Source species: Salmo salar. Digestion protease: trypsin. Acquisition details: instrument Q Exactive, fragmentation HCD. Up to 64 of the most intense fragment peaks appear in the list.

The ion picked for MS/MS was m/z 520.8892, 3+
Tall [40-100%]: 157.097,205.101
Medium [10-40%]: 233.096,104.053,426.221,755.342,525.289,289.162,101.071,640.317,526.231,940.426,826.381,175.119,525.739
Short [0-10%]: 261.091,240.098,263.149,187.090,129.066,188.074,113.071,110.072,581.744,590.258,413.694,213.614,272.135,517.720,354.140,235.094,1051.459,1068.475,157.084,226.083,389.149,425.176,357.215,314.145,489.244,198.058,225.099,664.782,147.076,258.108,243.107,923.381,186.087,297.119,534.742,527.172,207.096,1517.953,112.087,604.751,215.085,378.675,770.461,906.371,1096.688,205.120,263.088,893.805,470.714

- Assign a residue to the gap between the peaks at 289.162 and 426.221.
  Difference 137.059, in line with histidine (H) (residue mass 137.059).

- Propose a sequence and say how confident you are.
  1. TMMEQNADDVHNR: near certain

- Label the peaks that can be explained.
  101.07	Imm-Q
104.05	Imm-M
110.07	Imm-H
112.09	Imm-R-NH3
175.12	y1
186.09	internal-NA
205.10	a2
213.61	y3++
215.09	b2-H2O
233.10	b2
235.09	internal-MM-CO
240.10	internal-EQ-H2O
243.11	internal-QN
258.11	internal-EQ
261.09	internal-ME
263.09	internal-MM
263.15	y4++
272.14	y2-NH3
289.16	y2
314.15	internal-QNA
389.15	internal-MEQ
413.69	y7++
426.22	y3
470.71	y8++
525.29	y4
525.74	y9-H2O++
526.23	y9-NH3++
534.74	y9++
590.26	y10-H2O++
640.32	y5
664.78	y11++
755.34	y6
826.38	y7
940.43	y8
1051.46	y9-NH3
1068.48	y9

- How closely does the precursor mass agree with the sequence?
  m/z (calc) = 520.8892; error = +0.1 ppm.